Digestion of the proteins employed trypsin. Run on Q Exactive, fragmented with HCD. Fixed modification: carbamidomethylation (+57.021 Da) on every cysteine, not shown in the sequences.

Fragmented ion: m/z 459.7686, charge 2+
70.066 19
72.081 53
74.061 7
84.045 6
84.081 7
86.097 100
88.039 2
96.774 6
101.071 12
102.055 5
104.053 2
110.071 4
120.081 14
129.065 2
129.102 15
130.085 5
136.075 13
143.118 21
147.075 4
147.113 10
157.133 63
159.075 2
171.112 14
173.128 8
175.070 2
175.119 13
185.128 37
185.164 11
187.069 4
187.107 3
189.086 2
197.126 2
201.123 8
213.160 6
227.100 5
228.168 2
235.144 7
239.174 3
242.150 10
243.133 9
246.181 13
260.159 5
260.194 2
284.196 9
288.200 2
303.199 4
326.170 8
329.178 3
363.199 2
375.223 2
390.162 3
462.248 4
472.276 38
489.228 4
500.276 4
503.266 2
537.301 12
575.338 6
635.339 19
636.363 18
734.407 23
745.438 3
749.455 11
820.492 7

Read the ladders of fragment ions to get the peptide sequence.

Precursor m/z = 459.7686, charge = 2+, neutral mass = 917.523 Da.

y series, C-terminal end first, starting from the mass of water plus a proton (19.018):
y1 147.113: +128.095 = K
y2 246.181: +99.068 = V
y3 375.223: +129.042 = E
y4 472.276: +97.053 = P
y5 635.339: +163.063 = Y
y6 734.407: +99.068 = V
Intact peptide (MH+) less the final y ion: 184.12 = a gap consistent with A + L/I

We read the b series from the N-terminus, starting from a proton (1.007):
b2 185.128: +184.121 = a gap consistent with A + L/I
b3 284.196: +99.068 = V

So far the sequence reads (184.121 Da)VYPEVK, with masses in place of the unread parts.

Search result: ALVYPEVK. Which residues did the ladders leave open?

184.121 Da is AL, whose residues add up to 184.121.
Whole peptide: calculated 917.522 Da, measured 917.523.

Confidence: almost certain, 99%
Identified fragments: 147.113 y1 +K | 246.181 y2 +V | 375.223 y3 +E | 472.276 y4 +P | 635.339 y5 +Y | 734.407 y6 +V | 185.128 b2 +AL | 284.196 b3 +V | 129.102 y1-H2O | 130.085 y1-NH3 | 157.133 a2 | 185.164 LV-CO internal | 213.160 LV internal | 227.100 PE internal | 326.170 PEV internal | 70.066 immonium P | 72.081 immonium V | 84.045 immonium E-H2O | 84.081 immonium K-NH3 | 86.097 immonium L/I | 102.055 immonium E | 136.075 immonium Y